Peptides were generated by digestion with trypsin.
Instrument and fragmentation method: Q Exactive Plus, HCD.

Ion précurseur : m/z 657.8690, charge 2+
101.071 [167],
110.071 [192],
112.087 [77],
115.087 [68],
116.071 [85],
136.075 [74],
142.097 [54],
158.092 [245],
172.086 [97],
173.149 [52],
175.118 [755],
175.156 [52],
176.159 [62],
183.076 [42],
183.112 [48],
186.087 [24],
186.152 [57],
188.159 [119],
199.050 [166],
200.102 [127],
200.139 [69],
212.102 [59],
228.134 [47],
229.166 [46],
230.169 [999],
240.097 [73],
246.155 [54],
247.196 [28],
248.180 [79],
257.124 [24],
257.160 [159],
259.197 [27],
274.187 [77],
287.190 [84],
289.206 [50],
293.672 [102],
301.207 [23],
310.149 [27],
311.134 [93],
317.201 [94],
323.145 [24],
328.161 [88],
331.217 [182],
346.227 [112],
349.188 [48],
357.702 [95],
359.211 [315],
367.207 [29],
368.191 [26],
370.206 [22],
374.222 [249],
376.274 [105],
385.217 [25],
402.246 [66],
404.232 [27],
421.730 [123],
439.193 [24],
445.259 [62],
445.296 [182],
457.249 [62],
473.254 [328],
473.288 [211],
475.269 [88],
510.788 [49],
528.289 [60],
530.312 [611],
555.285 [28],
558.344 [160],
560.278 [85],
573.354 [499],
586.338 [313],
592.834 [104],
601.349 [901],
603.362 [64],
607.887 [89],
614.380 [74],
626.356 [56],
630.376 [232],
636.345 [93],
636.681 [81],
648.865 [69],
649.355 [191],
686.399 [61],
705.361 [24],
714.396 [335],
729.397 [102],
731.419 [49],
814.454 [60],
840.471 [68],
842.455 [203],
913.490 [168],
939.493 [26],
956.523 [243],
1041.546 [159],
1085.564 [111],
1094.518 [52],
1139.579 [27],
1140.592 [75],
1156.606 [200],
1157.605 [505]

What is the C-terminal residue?
Arginine, written R.

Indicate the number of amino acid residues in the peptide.
A total of 9 residues.

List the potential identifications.
(tmt)-ENLQQAQVR (0.99)

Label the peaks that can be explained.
{"y1": 175.12, "y2": 274.19, "y3": 402.25, "y6": 729.40, "y8": 956.52, "b1": 359.21, "b2": 473.25, "b3": 586.34, "b4": 714.40, "b5": 842.46, "b6": 913.49, "b7": 1041.55, "y1-NH3": 158.09, "y2-NH3": 257.16, "y3-NH3": 385.22, "y8-NH3": 939.49, "a1": 331.22, "a2": 445.26, "a3": 558.34, "a4": 686.40, "a5": 814.45, "p-H2O^2+": 648.87, "p-NH3^2+": 649.36, "int. QQA": 328.16, "int. LQQ": 370.21, "immonium Q": 101.07, "immonium R-NH3": 112.09, "intact tag": 230.17}